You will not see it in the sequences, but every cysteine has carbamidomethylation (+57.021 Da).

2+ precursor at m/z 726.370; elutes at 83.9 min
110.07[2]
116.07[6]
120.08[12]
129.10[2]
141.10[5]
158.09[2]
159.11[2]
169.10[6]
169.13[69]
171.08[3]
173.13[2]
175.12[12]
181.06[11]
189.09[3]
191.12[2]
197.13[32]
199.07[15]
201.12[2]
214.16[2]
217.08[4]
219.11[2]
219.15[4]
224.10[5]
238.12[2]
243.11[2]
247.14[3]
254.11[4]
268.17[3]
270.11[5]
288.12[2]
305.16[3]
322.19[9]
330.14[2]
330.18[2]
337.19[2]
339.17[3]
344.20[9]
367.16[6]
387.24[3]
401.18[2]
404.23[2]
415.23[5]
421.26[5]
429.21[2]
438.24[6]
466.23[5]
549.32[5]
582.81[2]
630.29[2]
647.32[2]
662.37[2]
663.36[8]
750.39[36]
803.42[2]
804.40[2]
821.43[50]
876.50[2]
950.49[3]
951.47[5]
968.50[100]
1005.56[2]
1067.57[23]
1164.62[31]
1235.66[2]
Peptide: ESAPVFASNQVFR
Reliability: 99%
Formula: C65H98N18O20
Calculated monoisotopic mass: 1450.7205 Da
Share of listed intensity explained: 88%
Cleavages seen: 11 of 12
Observed mass: 1450.725 Da
Matched peaks: imm F = 120.08, internal-AP-28 = 141.10, y1-17 = 158.09, internal-AP = 169.10, internal-PV-28 = 169.13, y1 = 175.12, a2 = 189.09, internal-FA-28 = 191.12, internal-PV = 197.13, b2-18 = 199.07, b2 = 217.08, internal-FA = 219.11, internal-VF-28 = 219.15, internal-NQ = 243.11, internal-VF = 247.14, internal-APV = 268.17, b3-18 = 270.11, b3 = 288.12, y2-17 = 305.16, y2 = 322.19, internal-SNQ = 330.14, internal-PVF = 344.20, b4-18 = 367.16, internal-ASNQ = 401.18, y3-17 = 404.23, internal-APVF = 415.23, y3 = 421.26, internal-SNQV = 429.21, b5-18 = 466.23, y4 = 549.32, y10^2 = 582.81, y5 = 663.36, y6 = 750.39, y7-18 = 803.42, y7-17 = 804.40, y7 = 821.43, y8-18 = 950.49, y8-17 = 951.47, y8 = 968.50, y9 = 1067.57, y10 = 1164.62, y11 = 1235.66

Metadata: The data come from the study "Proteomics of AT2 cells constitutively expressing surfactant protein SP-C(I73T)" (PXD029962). The sample analysed here came from Mus musculus. Digestion of the proteins employed trypsin. Spectra from Q Exactive HF, fragmentation method HCD.